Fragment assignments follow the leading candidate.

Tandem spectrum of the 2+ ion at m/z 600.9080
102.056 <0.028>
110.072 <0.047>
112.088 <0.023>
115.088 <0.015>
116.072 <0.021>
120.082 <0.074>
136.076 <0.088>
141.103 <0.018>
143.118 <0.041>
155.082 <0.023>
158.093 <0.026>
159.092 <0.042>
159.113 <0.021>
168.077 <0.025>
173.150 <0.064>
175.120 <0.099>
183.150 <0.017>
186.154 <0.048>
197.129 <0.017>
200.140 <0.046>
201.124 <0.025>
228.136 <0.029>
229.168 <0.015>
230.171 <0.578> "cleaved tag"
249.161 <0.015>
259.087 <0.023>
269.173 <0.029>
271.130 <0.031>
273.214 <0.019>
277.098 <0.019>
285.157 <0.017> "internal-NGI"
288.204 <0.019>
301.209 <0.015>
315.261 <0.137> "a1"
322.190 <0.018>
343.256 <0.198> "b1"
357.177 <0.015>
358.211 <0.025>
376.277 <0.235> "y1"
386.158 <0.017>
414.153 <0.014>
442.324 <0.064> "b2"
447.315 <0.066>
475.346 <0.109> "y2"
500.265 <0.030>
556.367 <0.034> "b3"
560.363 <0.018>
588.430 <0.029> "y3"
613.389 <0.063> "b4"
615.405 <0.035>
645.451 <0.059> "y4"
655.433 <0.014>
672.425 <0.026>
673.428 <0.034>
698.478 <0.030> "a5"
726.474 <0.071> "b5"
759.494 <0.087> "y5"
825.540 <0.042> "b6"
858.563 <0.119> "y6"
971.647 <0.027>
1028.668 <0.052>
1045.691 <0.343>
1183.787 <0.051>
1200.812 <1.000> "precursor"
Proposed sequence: (+229.16)-IVNGIVK(+229.16) [very strong, 99%]
Elemental formula: C50[13C]8H103N11[15N]2O13; Calculated monoisotopic mass: 1199.8007 Da; Bond coverage: 6 of 6; Termini: one end was not made by the enzyme; Order not fixed by the main ion series: none

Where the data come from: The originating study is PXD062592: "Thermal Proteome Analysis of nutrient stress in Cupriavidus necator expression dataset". Species sampled: Cupriavidus necator H16. Sample conditions: strain: H16; material: cells. Protease: trypsin. The peptides were measured on Q Exactive. The software merged each recognised isotope cluster into one peak at charge 1.